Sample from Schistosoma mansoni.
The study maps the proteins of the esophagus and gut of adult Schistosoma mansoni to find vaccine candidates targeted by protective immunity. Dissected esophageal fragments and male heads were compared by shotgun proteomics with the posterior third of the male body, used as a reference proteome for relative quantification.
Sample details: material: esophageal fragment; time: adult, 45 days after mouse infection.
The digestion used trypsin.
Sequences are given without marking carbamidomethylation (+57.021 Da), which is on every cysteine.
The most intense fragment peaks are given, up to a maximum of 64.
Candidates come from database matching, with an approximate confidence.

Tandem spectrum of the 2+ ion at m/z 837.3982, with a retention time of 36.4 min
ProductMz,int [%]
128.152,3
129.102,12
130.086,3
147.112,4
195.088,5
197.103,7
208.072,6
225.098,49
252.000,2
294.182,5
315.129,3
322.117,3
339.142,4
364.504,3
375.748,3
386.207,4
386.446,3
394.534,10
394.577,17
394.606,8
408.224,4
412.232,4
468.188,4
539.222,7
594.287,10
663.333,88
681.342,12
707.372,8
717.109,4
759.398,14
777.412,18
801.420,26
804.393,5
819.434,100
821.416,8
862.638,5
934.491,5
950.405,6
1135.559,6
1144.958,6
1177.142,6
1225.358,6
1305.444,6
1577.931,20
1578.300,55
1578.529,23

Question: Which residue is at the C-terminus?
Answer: The residue is lysine (K).

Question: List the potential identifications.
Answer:
1) SHNEANSINLGENFK | high

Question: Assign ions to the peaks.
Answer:
mz,ion
129.10,y1-H2O
130.09,y1-NH3
147.11,y1
197.10,a2
225.10,b2
294.18,y2
315.13,internal NEA
322.12,b3-NH3
339.14,b3
408.22,y3
468.19,b4
539.22,b5
594.29,y5
707.37,y6
804.39,y7-NH3
821.42,y7
934.49,y8
950.41,b9-NH3
1135.56,y10

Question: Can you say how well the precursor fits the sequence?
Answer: The expected m/z is 837.3975, making the error +0.8 ppm.